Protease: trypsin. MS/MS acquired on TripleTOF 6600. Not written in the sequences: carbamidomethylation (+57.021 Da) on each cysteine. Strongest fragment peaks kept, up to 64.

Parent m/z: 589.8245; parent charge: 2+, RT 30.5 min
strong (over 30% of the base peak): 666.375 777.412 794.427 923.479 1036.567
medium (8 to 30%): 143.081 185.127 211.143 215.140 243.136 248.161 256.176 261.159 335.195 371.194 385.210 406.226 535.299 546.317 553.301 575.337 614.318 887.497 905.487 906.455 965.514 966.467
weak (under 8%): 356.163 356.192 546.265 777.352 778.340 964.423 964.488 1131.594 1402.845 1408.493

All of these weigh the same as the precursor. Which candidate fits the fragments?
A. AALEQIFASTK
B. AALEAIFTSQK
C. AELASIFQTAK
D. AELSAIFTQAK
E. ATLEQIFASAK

A, AALEQIFASTK.

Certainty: near certain
Peak identities: {"b2": 143.081, "internal AL": 185.127, "internal LE-CO": 215.140, "internal LE": 243.136, "y2": 248.161, "internal IF": 261.159, "y3": 335.195, "internal LEQ": 371.194, "b4": 385.210, "y4": 406.226, "y5": 553.301, "y6": 666.375, "y7-NH3": 777.412, "y7": 794.427, "y8-H2O": 905.487, "y8-NH3": 906.455, "y8": 923.479, "y9": 1036.567}